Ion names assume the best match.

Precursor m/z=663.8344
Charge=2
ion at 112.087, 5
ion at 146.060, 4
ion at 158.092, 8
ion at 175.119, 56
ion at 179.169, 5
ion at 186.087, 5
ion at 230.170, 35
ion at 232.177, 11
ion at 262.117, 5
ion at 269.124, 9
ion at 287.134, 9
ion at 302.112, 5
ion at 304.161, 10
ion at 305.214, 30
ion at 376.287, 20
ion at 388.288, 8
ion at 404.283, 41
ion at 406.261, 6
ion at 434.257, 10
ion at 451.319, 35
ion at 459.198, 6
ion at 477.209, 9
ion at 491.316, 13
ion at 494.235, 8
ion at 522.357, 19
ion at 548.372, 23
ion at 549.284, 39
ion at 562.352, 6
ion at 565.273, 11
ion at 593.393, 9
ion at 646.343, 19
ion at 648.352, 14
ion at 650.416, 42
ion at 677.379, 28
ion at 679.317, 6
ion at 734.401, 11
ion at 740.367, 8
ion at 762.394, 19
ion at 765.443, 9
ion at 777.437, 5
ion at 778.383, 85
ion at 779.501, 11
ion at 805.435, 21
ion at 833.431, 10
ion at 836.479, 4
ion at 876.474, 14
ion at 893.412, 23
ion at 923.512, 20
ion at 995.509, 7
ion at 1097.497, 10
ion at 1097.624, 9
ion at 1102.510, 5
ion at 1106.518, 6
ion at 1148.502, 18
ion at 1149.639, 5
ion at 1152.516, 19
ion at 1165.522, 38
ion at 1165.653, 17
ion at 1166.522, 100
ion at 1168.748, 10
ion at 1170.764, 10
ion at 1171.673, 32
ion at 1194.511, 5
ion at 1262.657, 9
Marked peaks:
175.119: y1 +R
304.161: y2 +E
494.235: y3 +W(kyn)
565.273: y4 +A
679.317: y5 +N
778.383: y6 +V
893.412: y7 +D
434.257: b1 +(tmtpro)-E
549.284: b2 +D
648.352: b3 +V
762.394: b4 +N
833.431: b5 +A
158.092: y1-NH3
287.134: y2-NH3
477.209: y3-NH3
406.261: a1
734.401: a4
805.435: a5
112.087: immonium R-NH3
305.214: cleaved tag
Best candidate: (tmtpro)-EDVNAW(kyn)ER - 0.90
Modifications: a TMTpro tag on the N-terminus and oxidation to kynurenine on W6 | Calculated mass: 1325.6536 Da | Matched intensity: 35% | Cleavages seen: 7 of 7 | Neutral mass: 1325.654 Da | Order not shown by the fragments: none

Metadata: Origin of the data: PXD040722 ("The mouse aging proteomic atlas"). Sample source (organism): Mus musculus. The sample: strain: C57BL/6J; genotype: wild type; mixed in run: ages 6, 15, 24 and 30 months. The sample was digested using trypsin. Mass spectrometer used: Orbitrap Fusion Lumos.